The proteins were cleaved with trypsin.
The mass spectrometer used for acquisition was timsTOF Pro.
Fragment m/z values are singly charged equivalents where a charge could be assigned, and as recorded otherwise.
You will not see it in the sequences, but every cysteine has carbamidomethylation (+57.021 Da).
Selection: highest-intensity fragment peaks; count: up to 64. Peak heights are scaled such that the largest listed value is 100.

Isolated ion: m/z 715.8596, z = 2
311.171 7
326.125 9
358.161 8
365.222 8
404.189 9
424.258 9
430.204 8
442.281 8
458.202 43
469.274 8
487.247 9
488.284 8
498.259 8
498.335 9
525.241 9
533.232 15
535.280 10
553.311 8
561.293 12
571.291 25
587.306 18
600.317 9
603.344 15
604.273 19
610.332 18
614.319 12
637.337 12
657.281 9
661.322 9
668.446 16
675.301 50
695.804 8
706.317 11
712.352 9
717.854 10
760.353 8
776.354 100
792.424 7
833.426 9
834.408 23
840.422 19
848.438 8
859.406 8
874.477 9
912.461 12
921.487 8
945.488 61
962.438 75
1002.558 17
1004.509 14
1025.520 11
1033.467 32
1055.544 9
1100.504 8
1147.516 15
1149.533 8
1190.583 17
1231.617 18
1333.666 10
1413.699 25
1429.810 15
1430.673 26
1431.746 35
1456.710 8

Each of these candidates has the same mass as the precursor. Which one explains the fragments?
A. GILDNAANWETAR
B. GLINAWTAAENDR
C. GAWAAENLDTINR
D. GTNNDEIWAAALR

(B)
Series b and y, matched ions: 2 for A, 9 for B, 0 for C and 0 for D.

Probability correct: 0.90
Fragment ions: 404.19: y3 | 469.27: b5 | 533.23: y4 | 604.27: y5 | 637.34: b6-H2O | 675.30: y6 | 776.35: y7 | 962.44: y8 | 1033.47: y9 | 1147.52: y10